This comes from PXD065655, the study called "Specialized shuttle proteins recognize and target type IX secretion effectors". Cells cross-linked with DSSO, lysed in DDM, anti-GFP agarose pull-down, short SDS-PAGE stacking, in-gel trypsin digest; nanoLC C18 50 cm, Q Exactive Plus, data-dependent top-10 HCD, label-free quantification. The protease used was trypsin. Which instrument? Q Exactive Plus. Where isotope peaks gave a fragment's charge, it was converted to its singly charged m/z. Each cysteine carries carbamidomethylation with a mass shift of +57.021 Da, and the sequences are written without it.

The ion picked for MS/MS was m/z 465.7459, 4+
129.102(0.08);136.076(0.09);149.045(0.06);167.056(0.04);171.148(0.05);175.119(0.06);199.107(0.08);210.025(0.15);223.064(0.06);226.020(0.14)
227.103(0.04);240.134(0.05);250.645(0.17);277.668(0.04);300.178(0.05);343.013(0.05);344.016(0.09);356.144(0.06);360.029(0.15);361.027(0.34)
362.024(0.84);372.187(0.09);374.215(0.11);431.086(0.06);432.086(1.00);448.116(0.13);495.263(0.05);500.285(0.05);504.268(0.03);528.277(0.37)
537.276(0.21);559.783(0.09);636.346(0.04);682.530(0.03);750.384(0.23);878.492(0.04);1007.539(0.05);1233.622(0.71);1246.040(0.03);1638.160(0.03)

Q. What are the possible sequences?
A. AGKDGVVPEEKNVYAQR (confidence 0.99)

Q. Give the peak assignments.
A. 136.076 is Y immonium | 175.119 is y1+ | 240.134 is b3-NH3+ | 356.144 is PEE internal | 372.187 is b4+ | 374.215 is y3+ | 495.263 is y8-H2O++ | 500.285 is a6+ | 504.268 is y8++ | 528.277 is b6+ | 537.276 is y4+ | 559.783 is y9-H2O++ | 636.346 is y5+ | 750.384 is y6+ | 878.492 is y7+ | 1233.622 is y10+

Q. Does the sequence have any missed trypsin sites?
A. Yes: after K3 and K11 (2 in all).